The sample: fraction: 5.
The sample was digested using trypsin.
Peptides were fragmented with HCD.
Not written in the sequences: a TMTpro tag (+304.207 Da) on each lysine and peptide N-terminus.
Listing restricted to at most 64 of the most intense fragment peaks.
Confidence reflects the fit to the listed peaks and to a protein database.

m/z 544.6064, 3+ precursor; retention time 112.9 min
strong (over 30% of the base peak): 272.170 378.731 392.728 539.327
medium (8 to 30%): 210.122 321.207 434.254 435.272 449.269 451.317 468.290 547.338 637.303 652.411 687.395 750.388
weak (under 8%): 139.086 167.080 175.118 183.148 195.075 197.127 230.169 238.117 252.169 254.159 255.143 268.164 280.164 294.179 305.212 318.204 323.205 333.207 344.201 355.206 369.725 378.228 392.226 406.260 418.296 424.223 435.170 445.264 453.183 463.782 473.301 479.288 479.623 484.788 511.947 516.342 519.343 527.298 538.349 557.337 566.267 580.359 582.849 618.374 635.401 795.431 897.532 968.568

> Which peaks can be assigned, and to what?
175.118 y1+ | 254.159 y2-H2O+ | 255.143 y2-NH3+ | 272.170 y2+ | 305.212 whole tag | 355.206 y3-H3PO4+ | 406.260 a1+ | 424.223 y7++ | 434.254 b1+ | 435.170 y3-H2O+ | 453.183 y3+ | 468.290 y4-H3PO4+ | 511.947 parent-H3PO4+++ | 519.343 a2+ | 539.327 y5-H3PO4+ | 547.338 b2+ | 566.267 y4+ | 618.374 b3+ | 637.303 y5+ | 652.411 y6-H3PO4+ | 687.395 b4-H3PO4+ | 750.388 y6+ | 897.532 b6-H3PO4+ | 968.568 b7-H3PO4+

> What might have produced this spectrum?
ELAS(+79.97)PLALT(+79.97)PR - secure